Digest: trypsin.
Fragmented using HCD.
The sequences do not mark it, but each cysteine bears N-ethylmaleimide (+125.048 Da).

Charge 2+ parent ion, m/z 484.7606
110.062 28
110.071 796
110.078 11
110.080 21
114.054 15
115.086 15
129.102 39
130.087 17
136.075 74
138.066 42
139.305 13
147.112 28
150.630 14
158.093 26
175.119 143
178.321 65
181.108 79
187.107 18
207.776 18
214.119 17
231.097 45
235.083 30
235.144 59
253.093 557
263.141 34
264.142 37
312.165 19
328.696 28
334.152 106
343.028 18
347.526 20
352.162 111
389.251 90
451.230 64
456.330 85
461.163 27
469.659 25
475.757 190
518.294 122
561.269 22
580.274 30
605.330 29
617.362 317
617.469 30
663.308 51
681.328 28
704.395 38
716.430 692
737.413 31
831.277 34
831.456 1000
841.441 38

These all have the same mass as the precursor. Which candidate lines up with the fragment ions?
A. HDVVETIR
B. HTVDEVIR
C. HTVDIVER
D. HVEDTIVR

Final answer: A, HDVVETIR.

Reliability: 99%
Peaks accounted for:
y1	175.119
y3	389.251
y4	518.294
y5	617.362
y6	716.430
y7	831.456
b2	253.093
b3	352.162
b4	451.230
b5	580.274
y1-17	158.093
b2-18	235.083
b3-18	334.152
b6-18	663.308
parent-18^2+	475.757
internal-ET	231.097
imm(H)	110.071